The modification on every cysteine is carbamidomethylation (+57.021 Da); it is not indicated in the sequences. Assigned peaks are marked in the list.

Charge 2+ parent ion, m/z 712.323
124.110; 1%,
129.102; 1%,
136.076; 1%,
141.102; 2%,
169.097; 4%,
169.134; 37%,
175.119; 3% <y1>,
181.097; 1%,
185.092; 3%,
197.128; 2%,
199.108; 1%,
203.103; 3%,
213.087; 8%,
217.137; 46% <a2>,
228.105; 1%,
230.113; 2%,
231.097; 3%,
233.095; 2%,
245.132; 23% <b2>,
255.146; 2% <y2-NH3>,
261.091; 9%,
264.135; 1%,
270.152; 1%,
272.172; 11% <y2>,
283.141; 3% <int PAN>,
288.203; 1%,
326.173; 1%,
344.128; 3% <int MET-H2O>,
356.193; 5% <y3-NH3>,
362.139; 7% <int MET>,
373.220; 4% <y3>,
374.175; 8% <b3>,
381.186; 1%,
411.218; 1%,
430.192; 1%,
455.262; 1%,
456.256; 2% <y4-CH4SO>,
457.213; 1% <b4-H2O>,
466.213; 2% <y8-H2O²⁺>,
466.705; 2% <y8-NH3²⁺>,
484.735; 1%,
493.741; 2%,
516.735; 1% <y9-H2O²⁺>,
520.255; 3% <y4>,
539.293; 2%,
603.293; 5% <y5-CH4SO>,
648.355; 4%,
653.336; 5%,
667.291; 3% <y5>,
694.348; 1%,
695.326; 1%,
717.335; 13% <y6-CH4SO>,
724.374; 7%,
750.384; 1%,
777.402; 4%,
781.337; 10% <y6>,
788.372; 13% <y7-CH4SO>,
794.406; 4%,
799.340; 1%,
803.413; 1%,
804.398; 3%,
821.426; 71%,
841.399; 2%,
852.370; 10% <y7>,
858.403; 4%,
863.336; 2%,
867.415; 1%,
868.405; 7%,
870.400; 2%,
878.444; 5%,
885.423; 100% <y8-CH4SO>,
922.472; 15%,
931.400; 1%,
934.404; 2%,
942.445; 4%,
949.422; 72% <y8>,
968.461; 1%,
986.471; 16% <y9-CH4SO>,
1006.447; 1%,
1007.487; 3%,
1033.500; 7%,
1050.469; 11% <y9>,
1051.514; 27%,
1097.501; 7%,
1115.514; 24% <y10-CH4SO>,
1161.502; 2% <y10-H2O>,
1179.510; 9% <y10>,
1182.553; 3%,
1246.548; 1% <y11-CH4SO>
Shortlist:
- LMETPANM(ox)M(ox)TPR: 99%
PTMs: oxidation on M8 and oxidation on M9 | Monoisotopic mass: 1422.6305 Da | Matched intensity: 58% | Cleavages seen: 10 of 11 | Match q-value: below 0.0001 | Protein: Cytosol aminopeptidase (g.23115, A0A1B6EK62) | Observed mass: 1422.631 Da

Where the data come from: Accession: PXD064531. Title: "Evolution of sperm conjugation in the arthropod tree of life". Conditions of this sample: organism: Cuerna striata; material: spermatostyles (pooled from several males); extract: SDS-PAGE gel slice, in-gel tryptic digest; fraction: gel slice 3. Enzyme used for proteolysis: trypsin. Measurements were performed with Orbitrap Fusion Lumos as the instrument.